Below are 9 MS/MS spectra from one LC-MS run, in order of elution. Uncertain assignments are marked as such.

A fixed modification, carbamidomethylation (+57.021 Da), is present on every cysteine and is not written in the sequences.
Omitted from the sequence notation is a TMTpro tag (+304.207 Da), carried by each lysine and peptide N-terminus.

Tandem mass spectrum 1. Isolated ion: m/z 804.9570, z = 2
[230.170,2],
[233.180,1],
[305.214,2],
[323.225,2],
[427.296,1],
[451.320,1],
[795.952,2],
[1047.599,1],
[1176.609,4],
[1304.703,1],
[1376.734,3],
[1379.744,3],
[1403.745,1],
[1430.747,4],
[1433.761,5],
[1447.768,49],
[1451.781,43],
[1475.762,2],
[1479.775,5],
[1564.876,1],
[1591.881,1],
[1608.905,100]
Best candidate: QEVISTSSK, carrying a sodium ion in place of a proton (+21.982 Da) at an undetermined site
Conf.: 40%
Next best: anything else (prob. 60%)
Ion assignments: 305.214 [tag ion], 451.320 [y1], 795.952 [precursor-H2O 2+], 1608.905 [precursor]

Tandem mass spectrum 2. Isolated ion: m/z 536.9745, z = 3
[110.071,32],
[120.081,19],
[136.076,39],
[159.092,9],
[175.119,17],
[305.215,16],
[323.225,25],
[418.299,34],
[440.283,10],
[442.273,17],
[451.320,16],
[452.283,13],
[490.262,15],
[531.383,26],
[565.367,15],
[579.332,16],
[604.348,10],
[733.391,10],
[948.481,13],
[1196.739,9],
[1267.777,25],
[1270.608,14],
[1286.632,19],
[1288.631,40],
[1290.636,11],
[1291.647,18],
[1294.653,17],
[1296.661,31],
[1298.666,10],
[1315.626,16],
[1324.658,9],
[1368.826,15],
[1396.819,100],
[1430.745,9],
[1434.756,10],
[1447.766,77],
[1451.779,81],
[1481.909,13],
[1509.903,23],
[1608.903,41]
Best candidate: LLQ[Deamidated]SGAELSVER picked at isotope +2
Conf.: 30%
Next best: LLQSGAELSVER picked at isotope +3 (prob. 5%); anything else (prob. 65%)
Ion assignments for the leading candidate: 175.119 [y1], 305.215 [tag ion], 418.299 [b1], 490.262 [y4], 531.383 [b2]

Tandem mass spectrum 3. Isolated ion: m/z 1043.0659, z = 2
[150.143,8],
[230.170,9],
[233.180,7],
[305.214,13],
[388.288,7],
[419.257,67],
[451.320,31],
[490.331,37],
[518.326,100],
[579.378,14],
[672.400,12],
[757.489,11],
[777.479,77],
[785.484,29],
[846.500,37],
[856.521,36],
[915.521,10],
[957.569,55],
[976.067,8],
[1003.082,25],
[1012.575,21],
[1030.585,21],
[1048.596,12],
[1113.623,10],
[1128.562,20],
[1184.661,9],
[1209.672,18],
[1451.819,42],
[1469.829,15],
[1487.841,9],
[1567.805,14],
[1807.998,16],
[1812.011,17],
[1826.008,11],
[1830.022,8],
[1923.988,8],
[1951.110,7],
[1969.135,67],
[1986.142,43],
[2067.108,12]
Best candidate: NVPGLATPSS[Phospho]PTQK
Conf.: 95%
Next best: n/a
Backbone bonds with an ion: 9 of 13
Ion assignments: 305.214 [tag ion], 419.257 [b1], 451.320 [y1], 490.331 [a2], 518.326 [b2], 579.378 [y2], 672.400 [b4], 757.489 [a5], 777.479 [y4], 785.484 [b5], 846.500 [y5-H3PO4], 856.521 [b6], 957.569 [b7], 1030.585 [y7-H3PO4], 1128.562 [y7], 1469.829 [y12-H3PO4], 1567.805 [y12]

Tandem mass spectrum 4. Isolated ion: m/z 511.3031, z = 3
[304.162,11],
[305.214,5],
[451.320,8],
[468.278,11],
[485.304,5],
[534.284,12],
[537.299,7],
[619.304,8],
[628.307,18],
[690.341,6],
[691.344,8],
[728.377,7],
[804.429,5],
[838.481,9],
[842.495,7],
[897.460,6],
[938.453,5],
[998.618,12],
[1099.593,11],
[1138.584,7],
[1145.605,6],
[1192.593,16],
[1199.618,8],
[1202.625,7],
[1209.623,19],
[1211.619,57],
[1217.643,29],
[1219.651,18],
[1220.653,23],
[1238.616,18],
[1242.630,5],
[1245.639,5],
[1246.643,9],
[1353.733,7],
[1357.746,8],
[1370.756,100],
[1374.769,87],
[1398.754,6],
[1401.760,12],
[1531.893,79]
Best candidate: not identified

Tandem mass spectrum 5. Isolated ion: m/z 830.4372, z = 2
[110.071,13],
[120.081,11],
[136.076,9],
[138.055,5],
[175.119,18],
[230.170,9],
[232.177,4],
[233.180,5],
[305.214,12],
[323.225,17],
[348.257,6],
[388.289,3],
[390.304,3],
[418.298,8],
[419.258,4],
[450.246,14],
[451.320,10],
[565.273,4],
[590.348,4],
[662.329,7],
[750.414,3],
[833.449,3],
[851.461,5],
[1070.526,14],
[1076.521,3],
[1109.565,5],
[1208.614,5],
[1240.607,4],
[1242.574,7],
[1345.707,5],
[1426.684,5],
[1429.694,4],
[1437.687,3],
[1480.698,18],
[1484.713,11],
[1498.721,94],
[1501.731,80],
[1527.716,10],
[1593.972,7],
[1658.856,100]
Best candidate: IGDVATQYFADR
Conf.: 50%
Next best: anything else (prob. 50%)
Ion assignments: 120.081 [imm F], 136.076 [imm Y], 175.119 [y1], 305.214 [tag ion], 390.304 [a1], 418.298 [b1], 590.348 [b3], 1070.526 [y9], 1242.574 [y11]

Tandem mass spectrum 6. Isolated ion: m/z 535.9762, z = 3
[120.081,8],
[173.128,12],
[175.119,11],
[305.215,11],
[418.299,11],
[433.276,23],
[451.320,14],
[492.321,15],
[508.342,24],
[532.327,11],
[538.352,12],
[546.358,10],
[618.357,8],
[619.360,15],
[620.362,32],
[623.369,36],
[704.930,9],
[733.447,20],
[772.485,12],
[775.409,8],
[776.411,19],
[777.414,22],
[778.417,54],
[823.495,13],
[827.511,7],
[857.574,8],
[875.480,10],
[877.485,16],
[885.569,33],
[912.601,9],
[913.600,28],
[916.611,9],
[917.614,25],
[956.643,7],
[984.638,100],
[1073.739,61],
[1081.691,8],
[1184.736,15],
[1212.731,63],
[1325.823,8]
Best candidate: QIDDVLSVASVR
Conf.: 80%
Next best: anything else (prob. 20%)
Ion assignments: 175.119 [y1], 305.215 [tag ion], 433.276 [b1], 546.358 [b2], 618.357 [y6], 776.411 [b4], 875.480 [b5]

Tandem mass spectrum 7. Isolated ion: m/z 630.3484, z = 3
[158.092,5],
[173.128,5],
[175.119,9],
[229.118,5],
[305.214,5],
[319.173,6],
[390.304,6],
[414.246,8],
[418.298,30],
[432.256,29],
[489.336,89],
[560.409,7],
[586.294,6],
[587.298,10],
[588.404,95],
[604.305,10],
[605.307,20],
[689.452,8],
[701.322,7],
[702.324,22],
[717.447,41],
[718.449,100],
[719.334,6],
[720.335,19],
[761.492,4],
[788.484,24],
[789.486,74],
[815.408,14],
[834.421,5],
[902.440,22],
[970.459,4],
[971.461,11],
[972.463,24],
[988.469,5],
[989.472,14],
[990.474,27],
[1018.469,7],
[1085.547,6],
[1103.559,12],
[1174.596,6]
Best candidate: LAVEALS[Dehydrated]SLDGDLSGR
Conf.: 45%
Next best: LAVEALSS[Dehydrated]LDGDLSGR (prob. 35%); LAVEALSSLD[Dehydrated]GDLSGR (prob. 5%); anything else (prob. 15%)
Ion assignments for the leading candidate: 158.092 [y1-NH3], 175.119 [y1], 229.118 [internal VE], 305.214 [tag ion], 319.173 [y3], 390.304 [a1], 414.246 [y4-H2O], 418.298 [b1], 432.256 [y4], 489.336 [b2], 560.409 [a3], 586.294 [y6-H2O], 588.404 [b3], 604.305 [y6], 689.452 [a4], 701.322 [y7-H2O], 717.447 [b4], 719.334 [y7], 788.484 [b5], 970.459 [y10-H2O], 988.469 [y10]

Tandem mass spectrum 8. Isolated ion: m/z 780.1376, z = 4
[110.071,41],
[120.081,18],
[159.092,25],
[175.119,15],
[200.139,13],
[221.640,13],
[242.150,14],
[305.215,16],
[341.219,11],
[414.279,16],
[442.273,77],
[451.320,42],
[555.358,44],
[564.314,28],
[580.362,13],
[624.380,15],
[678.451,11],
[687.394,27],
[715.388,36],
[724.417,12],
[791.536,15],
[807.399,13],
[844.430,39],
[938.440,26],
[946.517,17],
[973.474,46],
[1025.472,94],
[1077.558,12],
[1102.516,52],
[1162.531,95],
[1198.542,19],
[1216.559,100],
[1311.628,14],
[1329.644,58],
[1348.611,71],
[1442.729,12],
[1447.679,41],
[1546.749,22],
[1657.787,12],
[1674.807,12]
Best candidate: HLCEEENLLQVVWHSMQDEFIR picked at isotope +1
Conf.: 99%
Next best: n/a
Backbone bonds with an ion: 18 of 21
Ion assignments: 110.071 [imm H], 120.081 [imm F], 159.092 [imm W], 175.119 [y1], 221.640 [b1 2+], 242.150 [internal LQ], 305.215 [tag ion], 341.219 [internal NLL], 414.279 [a1], 442.273 [b1], 555.358 [b2], 564.314 [y4], 687.394 [a3], 715.388 [b3], 807.399 [y6], 844.430 [b4], 938.440 [y7], 973.474 [b5], 1025.472 [y8], 1102.516 [b6], 1162.531 [y9], 1198.542 [b7-H2O], 1216.559 [b7], 1311.628 [b8-H2O], 1329.644 [b8], 1348.611 [y10], 1442.729 [b9], 1447.679 [y11], 1546.749 [y12], 1657.787 [y13-NH3], 1674.807 [y13]

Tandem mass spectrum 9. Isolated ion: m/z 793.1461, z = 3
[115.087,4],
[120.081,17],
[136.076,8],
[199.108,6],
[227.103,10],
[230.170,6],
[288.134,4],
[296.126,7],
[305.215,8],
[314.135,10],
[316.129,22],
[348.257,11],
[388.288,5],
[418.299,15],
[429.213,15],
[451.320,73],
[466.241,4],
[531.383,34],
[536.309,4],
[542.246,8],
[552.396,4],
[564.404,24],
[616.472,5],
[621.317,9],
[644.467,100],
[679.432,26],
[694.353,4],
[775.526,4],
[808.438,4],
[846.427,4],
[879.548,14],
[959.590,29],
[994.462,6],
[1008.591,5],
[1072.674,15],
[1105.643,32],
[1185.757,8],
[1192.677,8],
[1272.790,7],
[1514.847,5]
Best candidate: ILIPW[Dioxidation]LLSPESLDIK
Conf.: 90%
Next best: n/a
Backbone bonds with an ion: 12 of 14
Ion assignments: 199.108 [internal PE-CO], 227.103 [internal PE], 288.134 [internal PW[Dioxidation]-CO], 296.126 [internal SPE-H2O], 305.215 [tag ion], 314.135 [internal SPE], 316.129 [internal PW[Dioxidation]], 418.299 [b1], 429.213 [internal IPW[Dioxidation]], 451.320 [y1], 531.383 [b2], 542.246 [internal PESLD], 564.404 [y2], 616.472 [a3], 644.467 [b3], 679.432 [y3], 879.548 [y5], 959.590 [b5], 1008.591 [y6], 1072.674 [b6], 1105.643 [y7], 1185.757 [b7], 1192.677 [y8], 1272.790 [b8]

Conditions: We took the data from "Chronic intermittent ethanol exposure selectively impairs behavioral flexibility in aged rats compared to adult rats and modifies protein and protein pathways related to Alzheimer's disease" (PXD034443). Taxonomy: Rattus norvegicus. The sample: material: hippocampus; time: aged (70 weeks old at start); tmt mix: ethanol gavage and water gavage rats; fraction: 2. enzyme=trypsin. The measurements were made on Q Exactive HF.